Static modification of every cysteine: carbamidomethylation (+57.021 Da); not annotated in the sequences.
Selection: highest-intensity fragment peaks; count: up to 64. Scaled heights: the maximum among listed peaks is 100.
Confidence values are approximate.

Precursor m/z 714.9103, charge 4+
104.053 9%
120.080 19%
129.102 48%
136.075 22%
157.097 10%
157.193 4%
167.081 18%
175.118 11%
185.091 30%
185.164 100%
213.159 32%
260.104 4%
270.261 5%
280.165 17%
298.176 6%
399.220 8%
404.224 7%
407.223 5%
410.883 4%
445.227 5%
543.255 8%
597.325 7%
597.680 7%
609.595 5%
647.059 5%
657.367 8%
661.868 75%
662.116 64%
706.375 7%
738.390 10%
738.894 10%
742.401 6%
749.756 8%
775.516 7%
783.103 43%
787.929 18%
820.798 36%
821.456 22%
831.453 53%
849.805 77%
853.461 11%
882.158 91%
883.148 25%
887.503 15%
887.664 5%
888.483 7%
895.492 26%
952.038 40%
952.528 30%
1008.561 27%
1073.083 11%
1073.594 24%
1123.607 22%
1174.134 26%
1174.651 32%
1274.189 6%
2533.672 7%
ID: VLPSITTEILKSVVARFDAGELITQR
Estimated confidence: 99%
Mods: none | Bond coverage: 15 of 25 | Observed mass: 2855.612 Da
Peak identities: 120.08 (F immonium) | 157.10 (int PS-CO) | 167.08 (int PS-H2O) | 175.12 (y1) | 185.09 (int PS) | 185.16 (a2) | 213.16 (b2) | 280.17 (int LPS-H2O) | 298.18 (int LPS) | 399.22 (int PSIT) | 404.22 (y3) | 445.23 (int ITTE) | 597.33 (y16^3) | 657.37 (b18^3) | 661.87 (y24^4) | 662.12 (y24^4 iso1) | 738.39 (y13^2) | 738.89 (y13^2 iso1) | 742.40 (y6-NH3) | 783.10 (y21^3) | 787.93 (y14^2) | 820.80 (y22^3) | 831.45 (y15^2) | 849.81 (y23^3) | 882.16 (y24^3) | 887.50 (y8) | 895.49 (y16^2) | 952.04 (y17^2) | 1008.56 (y18^2) | 1073.08 (y19^2) | 1123.61 (y20^2) | 1174.13 (y21^2) | 1274.19 (y23^2)

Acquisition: Species of origin: Homo sapiens. Experimental condition: material: ejaculated spermatozoa. For digestion, trypsin was used. Fragmentation was done with HCD.